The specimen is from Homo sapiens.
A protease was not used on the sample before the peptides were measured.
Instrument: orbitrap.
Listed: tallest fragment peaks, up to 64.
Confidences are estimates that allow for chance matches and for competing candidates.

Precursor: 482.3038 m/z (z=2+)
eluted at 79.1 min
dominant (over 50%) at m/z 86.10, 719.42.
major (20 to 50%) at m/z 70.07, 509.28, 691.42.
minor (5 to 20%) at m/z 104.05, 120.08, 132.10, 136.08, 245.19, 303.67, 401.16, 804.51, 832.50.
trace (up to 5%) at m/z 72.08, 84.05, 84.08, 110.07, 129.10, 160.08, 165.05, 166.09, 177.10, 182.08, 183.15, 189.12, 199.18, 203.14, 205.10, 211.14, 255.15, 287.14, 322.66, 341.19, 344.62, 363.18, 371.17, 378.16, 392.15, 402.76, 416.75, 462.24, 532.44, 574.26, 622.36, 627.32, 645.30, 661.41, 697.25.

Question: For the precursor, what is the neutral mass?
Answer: Result 962.593 Da; calc: (m/z − 1.00728) × 2.

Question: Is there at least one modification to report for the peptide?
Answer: No, none.

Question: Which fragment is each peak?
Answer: 132.10 -> y1, 245.19 -> y2, 341.19 -> b3, 509.28 -> b5, 255.15 -> b5^2, 303.67 -> b6^2, 719.42 -> b7, 832.50 -> b8, 416.75 -> b8^2, 691.42 -> a7, 804.51 -> a8, 183.15 -> internal-PL-28, 211.14 -> internal-PL, 70.07 -> imm(P), 86.10 -> imm(L/I)

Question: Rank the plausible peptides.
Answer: SPRPAPLLL 99%

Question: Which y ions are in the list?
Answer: y1 and y2.

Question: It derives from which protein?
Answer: Alpha-methylacyl-CoA racemase (AMACR, Q9UHK6), residues 324 to 332.

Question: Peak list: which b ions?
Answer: b3, b5, b6, b7 and b8.

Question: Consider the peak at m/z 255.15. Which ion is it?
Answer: m/z 255.15 is labelled b5^2, which refers to the first 5 residues (SPRPA), charge 2+.